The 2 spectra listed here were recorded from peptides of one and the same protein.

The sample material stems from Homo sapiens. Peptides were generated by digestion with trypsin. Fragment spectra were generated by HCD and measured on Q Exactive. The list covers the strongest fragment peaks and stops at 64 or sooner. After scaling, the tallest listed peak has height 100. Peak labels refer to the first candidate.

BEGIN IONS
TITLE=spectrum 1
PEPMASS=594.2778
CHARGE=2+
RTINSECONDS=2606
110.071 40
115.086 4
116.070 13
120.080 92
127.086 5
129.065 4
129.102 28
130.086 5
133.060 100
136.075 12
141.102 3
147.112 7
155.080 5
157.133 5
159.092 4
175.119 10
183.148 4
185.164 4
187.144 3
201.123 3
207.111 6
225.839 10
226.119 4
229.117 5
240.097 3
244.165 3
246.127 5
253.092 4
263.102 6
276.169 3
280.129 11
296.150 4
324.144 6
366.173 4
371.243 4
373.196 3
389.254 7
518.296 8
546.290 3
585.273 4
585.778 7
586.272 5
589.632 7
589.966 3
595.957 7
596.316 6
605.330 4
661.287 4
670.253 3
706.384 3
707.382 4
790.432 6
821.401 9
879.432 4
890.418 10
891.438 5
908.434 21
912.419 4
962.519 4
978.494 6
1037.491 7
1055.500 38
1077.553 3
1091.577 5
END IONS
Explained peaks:
| m/z | ion |
|---|---|
| 133.06 | y1 +N |
| 280.13 | y2 +F |
| 276.17 | b2 +KF |
| 389.25 | b3 +L |
| 518.30 | b4 +E |
| 605.33 | b5 +S |
| 821.40 | b7 +TD |
| 908.43 | b8 +S |
| 1055.50 | b9 +F |
| 263.10 | y2-NH3 |
| 371.24 | b3-H2O |
| 890.42 | b8-H2O |
| 1037.49 | b9-H2O |
| 585.27 | precursor-H2O²⁺ |
| 120.08 | immonium F |
Rank 1: KFLESTDSFN (99%)

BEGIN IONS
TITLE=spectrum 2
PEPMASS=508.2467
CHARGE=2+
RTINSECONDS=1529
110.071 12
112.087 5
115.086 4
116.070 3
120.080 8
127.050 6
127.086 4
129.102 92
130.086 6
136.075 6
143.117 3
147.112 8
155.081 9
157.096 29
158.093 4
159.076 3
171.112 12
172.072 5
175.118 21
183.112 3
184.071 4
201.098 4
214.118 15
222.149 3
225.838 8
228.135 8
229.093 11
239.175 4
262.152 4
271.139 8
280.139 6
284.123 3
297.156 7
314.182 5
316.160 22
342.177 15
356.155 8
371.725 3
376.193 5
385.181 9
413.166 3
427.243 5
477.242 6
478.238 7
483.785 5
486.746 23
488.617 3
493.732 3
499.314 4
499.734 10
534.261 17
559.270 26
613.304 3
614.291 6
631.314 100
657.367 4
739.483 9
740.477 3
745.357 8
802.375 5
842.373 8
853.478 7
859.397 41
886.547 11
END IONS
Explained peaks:
| m/z | ion |
|---|---|
| 175.12 | y1 +R |
| 262.15 | y2 +S |
| 376.19 | y3 +N |
| 477.24 | y4 +T |
| 534.26 | y5 +G |
| 631.31 | y6 +P |
| 316.16 | y6²⁺ |
| 745.36 | y7 +N |
| 802.38 | y8 +G |
| 859.40 | y9 +G |
| 157.10 | b1 +[+43.0058]-L |
| 214.12 | b2 +G |
| 271.14 | b3 +G |
| 385.18 | b4 +N |
| 158.09 | y1-NH3 |
| 613.30 | y6-H2O |
| 614.29 | y6-NH3 |
| 842.37 | y9-NH3 |
| 129.10 | a1 |
| 499.73 | precursor-NH3²⁺ |
| 127.09 | int(PG-CO) |
| 155.08 | int(PG) |
| 159.08 | int(GT) |
| 172.07 | int(GN) |
| 229.09 | int(GGN) |
| 112.09 | immonium R-NH3 |
Rank 1: [+43.0058]-LGGNPGTNSR (90%)

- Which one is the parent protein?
  SWI/SNF-related matrix-associated actin-dependent regulator of chromatin subfamily E member 1 (SMARCE1, Q969G3).

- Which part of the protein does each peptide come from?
  LGGNPGTNSR (41-50), KFLESTDSFN (258-267).

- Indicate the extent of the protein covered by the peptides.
  The peptides include 20 of the 411 residues of the protein (5%).